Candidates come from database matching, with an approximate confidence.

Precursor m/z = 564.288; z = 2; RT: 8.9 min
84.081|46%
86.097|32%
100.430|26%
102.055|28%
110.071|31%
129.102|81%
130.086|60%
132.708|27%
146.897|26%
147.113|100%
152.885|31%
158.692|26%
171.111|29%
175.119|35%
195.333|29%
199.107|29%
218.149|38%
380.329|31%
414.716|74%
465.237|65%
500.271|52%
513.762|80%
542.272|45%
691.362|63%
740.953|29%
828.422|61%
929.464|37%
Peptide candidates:
1) TPTHGSSELAK: 99%
Chemical formula: C47H78N14O18; Intensity explained: 71%; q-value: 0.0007; Protein's organism: Bos taurus; Order not shown by the fragments: G5-L9
Fragment annotation: y1 (147.113), y2 (218.149), y7 (691.362), y8 (828.422), y8 2+ (414.716), y9 (929.464), y9 2+ (465.237), y10 2+ (513.762), b2 (199.107), y1-H2O (129.102), y1-NH3 (130.086), a2 (171.111), imm(K-NH3) (84.081), imm(L/I) (86.097), imm(E) (102.055), imm(H) (110.071)

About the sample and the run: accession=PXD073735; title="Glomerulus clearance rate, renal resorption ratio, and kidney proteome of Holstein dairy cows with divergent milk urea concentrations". In terms of species, the sample is from Bos taurus. The sample: strain: German Holstein; material: kidney cortex and medulla; medium: total mixed ration, 15% crude protein. Proteolytic enzyme: trypsin. MS used: Q Exactive HF.